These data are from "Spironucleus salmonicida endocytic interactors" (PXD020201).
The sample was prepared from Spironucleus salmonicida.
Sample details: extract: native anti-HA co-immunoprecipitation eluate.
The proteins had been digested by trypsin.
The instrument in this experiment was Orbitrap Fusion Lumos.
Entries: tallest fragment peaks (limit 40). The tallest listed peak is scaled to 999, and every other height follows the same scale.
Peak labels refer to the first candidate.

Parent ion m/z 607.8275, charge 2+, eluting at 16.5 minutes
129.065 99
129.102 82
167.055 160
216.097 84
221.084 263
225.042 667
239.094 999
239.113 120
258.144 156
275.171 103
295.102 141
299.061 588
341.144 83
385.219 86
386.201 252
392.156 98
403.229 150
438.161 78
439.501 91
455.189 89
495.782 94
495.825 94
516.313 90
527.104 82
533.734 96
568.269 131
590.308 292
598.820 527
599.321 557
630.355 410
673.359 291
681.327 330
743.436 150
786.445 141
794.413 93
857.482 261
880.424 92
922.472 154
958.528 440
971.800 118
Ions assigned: 129.10 is y1-H2O; 216.10 is internal TN; 239.11 is b2-H2O; 258.14 is y2-NH3; 275.17 is y2; 341.14 is b3-NH3; 385.22 is y3-H2O; 386.20 is y3-NH3; 403.23 is y3; 455.19 is b4-NH3; 516.31 is y4; 568.27 is b5-NH3; 598.82 is precursor-H2O++; 599.32 is precursor-H2O++ M+1; 630.36 is y5; 681.33 is b6-H2O; 743.44 is y6; 794.41 is b7-H2O; 857.48 is y7; 922.47 is b8-H2O; 958.53 is y8
Proposed sequence: QQTNLNIQQK (near certain, 99%)
Modifications: none; Elemental formula: C50H87N17O18; Calculated mass: 1213.6415 Da; Mass error: -0.9 ppm; Explained intensity: 49%; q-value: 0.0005; Organism: Spironucleus salmonicida; Precursor neutral mass: 1213.640 Da